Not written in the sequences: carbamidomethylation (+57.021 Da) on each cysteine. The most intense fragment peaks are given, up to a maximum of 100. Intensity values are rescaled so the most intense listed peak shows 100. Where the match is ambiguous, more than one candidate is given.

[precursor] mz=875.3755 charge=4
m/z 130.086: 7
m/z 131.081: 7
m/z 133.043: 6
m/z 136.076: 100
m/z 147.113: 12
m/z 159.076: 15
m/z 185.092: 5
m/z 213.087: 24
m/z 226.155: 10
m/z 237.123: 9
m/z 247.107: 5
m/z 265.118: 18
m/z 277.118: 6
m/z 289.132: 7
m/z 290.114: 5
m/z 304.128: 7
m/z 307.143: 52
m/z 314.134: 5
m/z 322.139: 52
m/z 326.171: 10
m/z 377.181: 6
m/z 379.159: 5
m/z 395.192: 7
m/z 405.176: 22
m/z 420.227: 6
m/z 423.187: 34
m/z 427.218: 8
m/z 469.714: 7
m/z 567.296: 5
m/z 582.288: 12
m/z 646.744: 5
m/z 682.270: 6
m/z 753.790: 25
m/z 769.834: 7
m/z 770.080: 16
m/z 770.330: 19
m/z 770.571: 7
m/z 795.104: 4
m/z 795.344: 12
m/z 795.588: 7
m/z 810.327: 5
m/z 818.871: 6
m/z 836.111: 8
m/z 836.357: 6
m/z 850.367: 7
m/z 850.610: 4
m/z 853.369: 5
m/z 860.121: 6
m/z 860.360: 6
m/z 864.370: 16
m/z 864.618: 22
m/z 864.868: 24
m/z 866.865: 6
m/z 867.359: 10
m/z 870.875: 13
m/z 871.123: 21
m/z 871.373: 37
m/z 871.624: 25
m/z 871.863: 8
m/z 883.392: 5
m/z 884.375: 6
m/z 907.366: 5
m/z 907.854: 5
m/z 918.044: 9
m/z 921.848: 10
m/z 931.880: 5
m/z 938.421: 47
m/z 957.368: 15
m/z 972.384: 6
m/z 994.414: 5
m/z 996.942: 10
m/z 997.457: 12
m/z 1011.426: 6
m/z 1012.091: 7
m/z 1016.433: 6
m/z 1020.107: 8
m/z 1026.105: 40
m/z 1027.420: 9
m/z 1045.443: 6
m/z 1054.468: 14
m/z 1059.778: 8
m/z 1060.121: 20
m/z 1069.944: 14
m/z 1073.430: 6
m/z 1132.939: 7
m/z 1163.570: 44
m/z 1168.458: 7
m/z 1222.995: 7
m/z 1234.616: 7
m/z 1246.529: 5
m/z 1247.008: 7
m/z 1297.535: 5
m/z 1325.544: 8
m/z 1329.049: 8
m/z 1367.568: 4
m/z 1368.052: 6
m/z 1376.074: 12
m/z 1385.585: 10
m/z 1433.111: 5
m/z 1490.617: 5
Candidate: no peptide assigned
Neutral mass: 3497.473 Da

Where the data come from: The sample was prepared from Homo sapiens. Recorded for this sample: strain: HEK293T; material: recombinant protein purified from conditioned medium; genotype: POGLUT2 and POGLUT3 double knockout; protein: FBN1 C-terminal fragment. Digested with trypsin. Instrument: Q Exactive, HCD.